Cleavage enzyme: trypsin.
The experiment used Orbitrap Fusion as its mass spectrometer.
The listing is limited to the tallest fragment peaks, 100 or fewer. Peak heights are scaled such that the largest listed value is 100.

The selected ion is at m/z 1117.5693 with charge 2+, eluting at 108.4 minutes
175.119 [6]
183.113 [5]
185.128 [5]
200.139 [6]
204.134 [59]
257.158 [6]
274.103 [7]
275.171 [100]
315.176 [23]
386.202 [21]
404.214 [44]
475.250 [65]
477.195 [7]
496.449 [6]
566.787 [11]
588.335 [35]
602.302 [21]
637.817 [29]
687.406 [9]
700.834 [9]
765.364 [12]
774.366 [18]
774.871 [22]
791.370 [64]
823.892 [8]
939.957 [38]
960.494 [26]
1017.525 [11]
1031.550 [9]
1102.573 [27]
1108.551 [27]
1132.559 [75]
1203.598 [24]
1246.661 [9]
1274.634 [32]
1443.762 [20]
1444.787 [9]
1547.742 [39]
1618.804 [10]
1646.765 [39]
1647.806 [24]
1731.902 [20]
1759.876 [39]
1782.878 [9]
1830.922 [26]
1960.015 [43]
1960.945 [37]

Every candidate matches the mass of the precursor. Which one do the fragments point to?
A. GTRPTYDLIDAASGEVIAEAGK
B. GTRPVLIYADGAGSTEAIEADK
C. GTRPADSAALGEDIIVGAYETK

A
The b and y ions that match come to 23 for A, 2 for B and 2 for C.

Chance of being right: 99%
Peak assignments:
- y(3), 275.171
- b(10), 1132.559
- y(5), 475.250
- b(7), 791.370
- y(2), 204.134
- y(4), 404.214
- b(15), 1547.742
- b(17), 1759.876
- y(6), 588.335
- b(12), 1274.634
- b(12)++, 637.817
- prec-H2O++, 1108.551
- y(12), 1102.573
- y(10), 960.494
- b(18), 1830.922
- b(11), 1203.598
- b(3), 315.176
- b(15)++ isotope, 774.871
- y(4)-H2O, 386.202
- b(11)++, 602.302
- y(15), 1443.762
- b(15)++, 774.366
- b(15)-H2O++, 765.364
- b(9), 1017.525
- b(14)-H2O++, 700.834
- y(11), 1031.550
- y(7), 687.406
- b(16)++, 823.892
- internal-PTYD, 477.195
- internal-SGE, 274.103
- y(3)-H2O, 257.158
- internal-IA, 185.128